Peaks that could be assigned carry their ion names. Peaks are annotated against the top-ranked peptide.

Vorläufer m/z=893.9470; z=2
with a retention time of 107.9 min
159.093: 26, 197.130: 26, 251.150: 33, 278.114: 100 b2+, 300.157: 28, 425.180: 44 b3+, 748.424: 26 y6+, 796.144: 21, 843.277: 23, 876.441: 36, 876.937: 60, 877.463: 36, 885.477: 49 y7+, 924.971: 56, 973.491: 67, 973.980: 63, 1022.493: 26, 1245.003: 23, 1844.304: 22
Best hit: YNFYSNLHDIM(+15.99)LLK
Confidence: very likely, 90%
Error: +1.9 ppm | Explained intensity: 29% | Backbone bonds with an ion: 4 of 13 | From protein: Mast cell protease 4 (Mcpt4, P21812) | Residues: 101-114 | Taxon: Mus musculus | Residues whose order the peaks leave open: Y1-N2, Y4-L7, D9-K14

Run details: Organism(s): Mus musculus. Enzyme: trypsin. For these measurements the instrument was Orbitrap Exploris 480 and fragmentation was done by HCD.